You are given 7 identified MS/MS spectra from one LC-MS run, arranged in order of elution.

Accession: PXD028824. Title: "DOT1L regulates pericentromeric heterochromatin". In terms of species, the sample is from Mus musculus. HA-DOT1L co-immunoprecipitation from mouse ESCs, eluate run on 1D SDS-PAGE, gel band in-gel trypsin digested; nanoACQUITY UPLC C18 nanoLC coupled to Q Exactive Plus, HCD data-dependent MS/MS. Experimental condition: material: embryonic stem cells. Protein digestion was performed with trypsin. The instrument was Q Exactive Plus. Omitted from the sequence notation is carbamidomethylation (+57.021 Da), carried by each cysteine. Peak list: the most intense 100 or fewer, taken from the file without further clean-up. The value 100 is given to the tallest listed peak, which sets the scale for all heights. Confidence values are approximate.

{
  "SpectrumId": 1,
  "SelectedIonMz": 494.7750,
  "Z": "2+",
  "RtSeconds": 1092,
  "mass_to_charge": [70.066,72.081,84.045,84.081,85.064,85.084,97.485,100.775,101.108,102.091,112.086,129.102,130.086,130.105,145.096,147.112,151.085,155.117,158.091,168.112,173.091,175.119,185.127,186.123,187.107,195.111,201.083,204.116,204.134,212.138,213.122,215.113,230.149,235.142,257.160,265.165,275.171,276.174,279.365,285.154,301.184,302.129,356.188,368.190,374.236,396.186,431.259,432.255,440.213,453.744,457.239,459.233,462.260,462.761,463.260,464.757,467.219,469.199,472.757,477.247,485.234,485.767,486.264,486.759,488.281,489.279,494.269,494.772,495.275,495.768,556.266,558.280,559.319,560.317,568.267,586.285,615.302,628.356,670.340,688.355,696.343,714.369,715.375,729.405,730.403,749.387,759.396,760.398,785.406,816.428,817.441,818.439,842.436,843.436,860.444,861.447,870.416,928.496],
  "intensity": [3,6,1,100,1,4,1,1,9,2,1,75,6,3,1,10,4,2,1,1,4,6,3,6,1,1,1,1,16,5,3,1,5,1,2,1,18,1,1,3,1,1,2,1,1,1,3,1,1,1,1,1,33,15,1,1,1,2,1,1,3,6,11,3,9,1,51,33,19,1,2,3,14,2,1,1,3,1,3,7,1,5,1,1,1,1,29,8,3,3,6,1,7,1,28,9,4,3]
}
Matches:
- KTAEAGGVAGK (prob. 0.99)
Modifications: none
Formula: C41H73N13O15
Order not shown by the fragments: none
Peaks accounted for: 84.081 imm(K-NH3); 129.102 y1-H2O; 494.772 parent++; 759.396 y9; 860.444 y10; 495.275 parent++ 13C; 275.171 y3; 204.134 y2; 559.319 y7; 486.264 parent-NH3++; 147.112 y1; 488.281 y6; 101.108 a1; 861.447 y10 13C; 760.398 y9 13C; 842.436 b10; 688.355 y8; 72.081 imm(V); 130.086 y1-NH3; 485.767 parent-H2O++; 186.123 y2-H2O; 230.149 b2; 212.138 b2-H2O; 714.369 b8; 85.084 imm(K-NH3) 13C; 173.091 int TA; 213.122 b2-NH3; 785.406 b9; 558.280 b6; 130.105 y1-H2O 13C; 431.259 y5; 615.302 b7; 285.154 int AGGV; 257.160 y3-H2O; 560.317 y7 13C; 276.174 y3 13C; 715.375 b8 13C; 84.045 imm(E-H2O); 187.107 y2-NH3; 301.184 b3; 843.436 b10 13C; 145.096 int TA-CO; 374.236 y4

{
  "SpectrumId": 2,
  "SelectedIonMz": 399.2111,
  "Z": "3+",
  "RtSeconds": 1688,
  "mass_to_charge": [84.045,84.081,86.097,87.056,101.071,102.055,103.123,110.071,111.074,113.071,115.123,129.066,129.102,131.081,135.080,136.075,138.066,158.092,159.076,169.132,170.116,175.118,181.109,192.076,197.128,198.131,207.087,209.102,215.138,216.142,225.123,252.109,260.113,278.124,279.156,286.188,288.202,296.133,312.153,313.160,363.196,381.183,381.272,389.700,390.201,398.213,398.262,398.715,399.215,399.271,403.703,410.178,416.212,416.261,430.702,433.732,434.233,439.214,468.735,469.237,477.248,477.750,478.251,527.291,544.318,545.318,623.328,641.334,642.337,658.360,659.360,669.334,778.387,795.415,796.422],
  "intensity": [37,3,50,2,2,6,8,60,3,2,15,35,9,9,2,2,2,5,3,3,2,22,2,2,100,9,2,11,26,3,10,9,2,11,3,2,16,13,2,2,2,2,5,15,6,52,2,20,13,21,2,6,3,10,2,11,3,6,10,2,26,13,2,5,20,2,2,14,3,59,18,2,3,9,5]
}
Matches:
- EISAHNQQLR (prob. 0.99)
Modifications: none
Formula: C49H82N18O17
Order not shown by the fragments: E1-I2
Peaks accounted for: 110.071 imm(H); 658.360 y5; 86.097 imm(L/I); 84.045 imm(E-H2O); 215.138 a2; 477.248 y8++; 175.118 y1; 544.318 y4; 659.360 y5 13C; 288.202 y2; 389.700 y6-NH3++; 641.334 y5-NH3; 296.133 int SAH; 477.750 y8++ 13C; 278.124 int SAH-H2O; 209.102 int AH; 433.732 y7++; 416.261 y3; 468.735 y8-NH3++; 225.123 b2-H2O; 131.081 int SA-CO; 795.415 y6; 252.109 int HN; 102.055 a1; 390.201 y6-NH3++ 13C; 410.178 int SAHN; 527.291 y4-NH3; 158.092 y1-NH3; 796.422 y6 13C; 434.233 y7++ 13C; 159.076 int SA; 111.074 imm(H) 13C; 216.142 a2 13C; 778.387 y6-NH3; 642.337 y5-NH3 13C; 478.251 y8++ 13C2; 545.318 y4 13C; 101.071 imm(Q); 312.153 b3-H2O; 469.237 y8-NH3++ 13C; 87.056 imm(N); 181.109 int AH-CO

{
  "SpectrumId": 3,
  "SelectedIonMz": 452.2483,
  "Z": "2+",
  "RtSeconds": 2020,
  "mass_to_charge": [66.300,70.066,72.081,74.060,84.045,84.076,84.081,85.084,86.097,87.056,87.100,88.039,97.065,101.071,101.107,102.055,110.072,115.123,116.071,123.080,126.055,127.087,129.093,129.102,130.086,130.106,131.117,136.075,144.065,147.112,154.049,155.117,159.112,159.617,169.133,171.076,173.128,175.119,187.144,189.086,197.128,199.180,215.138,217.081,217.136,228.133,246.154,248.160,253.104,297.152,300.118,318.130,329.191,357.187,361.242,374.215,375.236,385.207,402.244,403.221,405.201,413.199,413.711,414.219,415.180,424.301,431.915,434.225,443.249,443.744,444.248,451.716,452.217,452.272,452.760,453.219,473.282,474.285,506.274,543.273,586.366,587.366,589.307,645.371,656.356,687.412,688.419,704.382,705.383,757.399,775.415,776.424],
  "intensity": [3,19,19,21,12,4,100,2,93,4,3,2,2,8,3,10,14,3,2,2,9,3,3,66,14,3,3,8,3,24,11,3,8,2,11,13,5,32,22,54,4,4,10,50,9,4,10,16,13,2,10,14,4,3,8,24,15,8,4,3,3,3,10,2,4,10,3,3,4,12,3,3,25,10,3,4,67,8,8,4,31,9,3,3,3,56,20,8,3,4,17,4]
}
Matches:
- SETLVQAR (prob. 0.99)
Modifications: none
Formula: C37H66N12O14
Order not shown by the fragments: S1-E2
Peaks accounted for: 86.097 imm(L/I); 473.282 y4; 687.412 y6; 189.086 a2; 217.081 b2; 175.119 y1; 586.366 y5; 374.215 y3; 187.144 int TL-CO; 74.060 imm(T); 688.419 y6 13C; 72.081 imm(V); 318.130 b3; 84.045 imm(E-H2O); 246.154 y2; 102.055 imm(E); 215.138 int TL; 300.118 b3-H2O; 587.366 y5 13C; 101.071 imm(Q); 474.285 y4 13C; 228.133 int VQ; 197.128 int TL-H2O; 443.249 int ETLV; 87.100 imm(L/I) 13C; 413.199 b4-H2O; 357.187 y3-NH3

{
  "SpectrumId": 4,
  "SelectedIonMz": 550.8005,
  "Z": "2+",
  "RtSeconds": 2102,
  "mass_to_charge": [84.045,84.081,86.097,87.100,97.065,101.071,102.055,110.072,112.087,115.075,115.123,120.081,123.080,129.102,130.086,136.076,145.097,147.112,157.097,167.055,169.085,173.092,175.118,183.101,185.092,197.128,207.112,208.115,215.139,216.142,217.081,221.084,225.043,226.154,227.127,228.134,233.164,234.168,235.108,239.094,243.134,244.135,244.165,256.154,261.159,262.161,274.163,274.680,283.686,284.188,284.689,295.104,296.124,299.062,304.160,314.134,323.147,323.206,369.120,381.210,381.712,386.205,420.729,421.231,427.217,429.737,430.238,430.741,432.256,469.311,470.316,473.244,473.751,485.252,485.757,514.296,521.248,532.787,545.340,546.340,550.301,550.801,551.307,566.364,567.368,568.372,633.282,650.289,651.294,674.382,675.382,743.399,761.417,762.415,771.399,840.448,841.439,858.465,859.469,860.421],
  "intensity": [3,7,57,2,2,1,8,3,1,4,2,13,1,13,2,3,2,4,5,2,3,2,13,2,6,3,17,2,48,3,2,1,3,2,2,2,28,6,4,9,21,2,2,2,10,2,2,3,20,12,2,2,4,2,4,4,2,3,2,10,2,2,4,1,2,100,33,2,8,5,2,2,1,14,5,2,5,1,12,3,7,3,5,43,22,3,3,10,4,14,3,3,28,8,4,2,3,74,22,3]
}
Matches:
- LEPSELKER (prob. 0.99)
Modifications: none
Formula: C47H81N13O17
Order not shown by the fragments: L1-E2
Peaks accounted for: 429.737 y7++; 858.465 y7; 86.097 imm(L/I); 215.139 a2; 430.238 y7++ 13C; 761.417 y6; 859.469 y7 13C; 243.134 b2; 674.382 y5; 485.252 y8-H2O++; 175.118 y1; 545.340 y4; 381.210 y6++; 762.415 y6 13C; 432.256 y3; 102.055 imm(E); 84.081 imm(K-NH3); 185.092 int PS; 157.097 int PS-CO; 485.757 y8-H2O++ 13C; 304.160 y2; 420.729 y7-H2O++; 296.124 int EPS-H2O; 314.134 int EPS; 84.045 imm(E-H2O); 841.439 y7-NH3; 550.801 parent++; 675.382 y5 13C; 743.399 y6-H2O; 216.142 a2 13C; 546.340 y4 13C; 87.100 imm(L/I) 13C; 430.741 y7++ 13C2; 244.135 b2 13C; 840.448 y7-H2O; 427.217 b4; 217.081 int SE; 381.712 y6++ 13C; 112.087 imm(R-NH3); 421.231 y7-H2O++ 13C

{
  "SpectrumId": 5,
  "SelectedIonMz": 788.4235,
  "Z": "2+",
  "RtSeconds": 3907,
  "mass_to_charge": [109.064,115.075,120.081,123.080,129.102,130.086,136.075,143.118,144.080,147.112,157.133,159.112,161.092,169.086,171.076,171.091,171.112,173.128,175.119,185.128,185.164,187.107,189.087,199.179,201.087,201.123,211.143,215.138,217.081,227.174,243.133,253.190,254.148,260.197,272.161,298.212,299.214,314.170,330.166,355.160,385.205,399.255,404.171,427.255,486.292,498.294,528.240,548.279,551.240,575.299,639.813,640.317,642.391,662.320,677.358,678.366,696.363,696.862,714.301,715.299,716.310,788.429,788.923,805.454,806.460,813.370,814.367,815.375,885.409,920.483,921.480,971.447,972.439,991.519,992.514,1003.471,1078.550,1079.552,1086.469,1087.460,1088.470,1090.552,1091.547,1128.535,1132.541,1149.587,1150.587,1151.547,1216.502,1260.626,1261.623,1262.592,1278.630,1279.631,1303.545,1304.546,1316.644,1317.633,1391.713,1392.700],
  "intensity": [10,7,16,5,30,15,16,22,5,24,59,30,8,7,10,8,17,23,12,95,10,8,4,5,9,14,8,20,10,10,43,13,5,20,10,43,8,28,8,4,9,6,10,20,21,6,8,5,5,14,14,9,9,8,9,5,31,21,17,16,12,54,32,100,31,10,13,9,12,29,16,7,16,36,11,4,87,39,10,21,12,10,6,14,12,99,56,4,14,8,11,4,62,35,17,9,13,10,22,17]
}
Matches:
- LAIEGTIIM(+15.99)SENLR (prob. 0.90)
Modifications: oxidation on M9
Formula: C67H118N18O23S
Order not shown by the fragments: L1-A2, G5-T6, I7-L13
Peaks accounted for: 1149.587 y10; 185.128 b2; 1278.630 y11; 157.133 a2; 1150.587 y10 13C; 298.212 b3; 991.519 y8; 1279.631 y11 13C; 696.363 y12++; 314.170 int AIE; 1391.713 y12; 696.862 y12++ 13C; 427.255 b4; 575.299 y10++; 639.813 y11++; 175.119 y1; 1261.623 y11-H2O 13C; 992.514 y8 13C; 272.161 int GTI; 640.317 y11++ 13C; 1260.626 y11-H2O; 299.214 b3 13C; 254.148 int GTI-H2O

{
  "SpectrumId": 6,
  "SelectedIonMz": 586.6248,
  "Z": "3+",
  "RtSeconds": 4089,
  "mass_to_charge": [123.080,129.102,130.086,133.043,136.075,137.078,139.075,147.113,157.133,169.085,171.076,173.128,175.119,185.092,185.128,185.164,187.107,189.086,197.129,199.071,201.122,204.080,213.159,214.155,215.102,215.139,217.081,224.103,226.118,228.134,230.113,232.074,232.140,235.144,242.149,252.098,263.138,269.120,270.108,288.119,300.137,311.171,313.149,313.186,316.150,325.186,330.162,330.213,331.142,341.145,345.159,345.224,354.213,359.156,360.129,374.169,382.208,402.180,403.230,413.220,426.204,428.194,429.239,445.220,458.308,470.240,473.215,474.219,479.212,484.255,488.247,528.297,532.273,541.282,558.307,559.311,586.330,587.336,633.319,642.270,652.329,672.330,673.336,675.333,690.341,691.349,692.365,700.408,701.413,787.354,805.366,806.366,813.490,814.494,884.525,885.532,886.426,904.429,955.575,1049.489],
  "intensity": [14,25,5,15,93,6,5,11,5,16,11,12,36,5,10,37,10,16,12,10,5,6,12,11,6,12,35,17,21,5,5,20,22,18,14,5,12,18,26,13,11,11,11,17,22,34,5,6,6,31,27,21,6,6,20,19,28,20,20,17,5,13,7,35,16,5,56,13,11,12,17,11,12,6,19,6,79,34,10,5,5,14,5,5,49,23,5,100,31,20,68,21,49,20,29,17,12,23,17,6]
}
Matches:
- VITDVYYVDGTEVER (prob. 0.99)
Modifications: none
Formula: C78H120N18O28
Order not shown by the fragments: V1-I2, T3-D4, V13-E14
Peaks accounted for: 136.075 imm(Y); 805.366 y7; 690.341 y6; 185.164 a2; 175.119 y1; 270.108 int GTE-H2O; 691.349 y6 13C; 904.429 y8; 316.150 int TDV; 806.366 y7 13C; 403.230 y3; 787.354 y7-H2O; 672.330 y6-H2O; 288.119 int GTE; 213.159 b2; 532.273 y4; 886.426 y8-H2O; 479.212 int TDVY; 528.297 b5; 633.319 y5; 429.239 b4; 1049.489 y9-H2O; 137.078 imm(Y) 13C; 426.204 int VYY; 673.336 y6-H2O 13C

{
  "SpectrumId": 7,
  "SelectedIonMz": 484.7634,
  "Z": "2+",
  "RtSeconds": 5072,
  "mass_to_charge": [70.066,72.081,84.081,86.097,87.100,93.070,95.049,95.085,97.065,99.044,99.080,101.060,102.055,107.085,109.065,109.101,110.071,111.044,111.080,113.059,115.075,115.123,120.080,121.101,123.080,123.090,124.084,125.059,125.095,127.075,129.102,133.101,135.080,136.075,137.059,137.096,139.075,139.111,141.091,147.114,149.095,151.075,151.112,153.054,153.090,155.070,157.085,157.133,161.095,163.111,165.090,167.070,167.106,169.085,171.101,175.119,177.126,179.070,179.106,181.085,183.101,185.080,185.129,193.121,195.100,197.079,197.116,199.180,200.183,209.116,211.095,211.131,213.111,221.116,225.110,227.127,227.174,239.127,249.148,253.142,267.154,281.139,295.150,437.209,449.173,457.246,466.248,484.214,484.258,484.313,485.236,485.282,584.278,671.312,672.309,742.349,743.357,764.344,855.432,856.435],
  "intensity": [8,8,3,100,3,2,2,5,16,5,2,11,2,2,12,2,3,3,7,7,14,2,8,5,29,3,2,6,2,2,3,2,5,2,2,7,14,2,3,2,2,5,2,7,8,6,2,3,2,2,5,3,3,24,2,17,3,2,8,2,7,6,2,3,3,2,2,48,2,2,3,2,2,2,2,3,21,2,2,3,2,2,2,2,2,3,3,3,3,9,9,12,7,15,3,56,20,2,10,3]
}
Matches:
- LLASFFDR (prob. 0.99)
Modifications: none
Formula: C46H69N11O12
Order not shown by the fragments: F6-D7
Peaks accounted for: 86.097 imm(L/I); 742.349 y6; 199.180 a2; 227.174 b2; 743.357 y6 13C; 175.119 y1; 671.312 y5; 855.432 y7; 120.080 imm(F); 584.278 y4; 157.133 int LA-CO; 856.435 y7 13C; 87.100 imm(L/I) 13C; 200.183 a2 13C; 437.209 y3; 185.129 int LA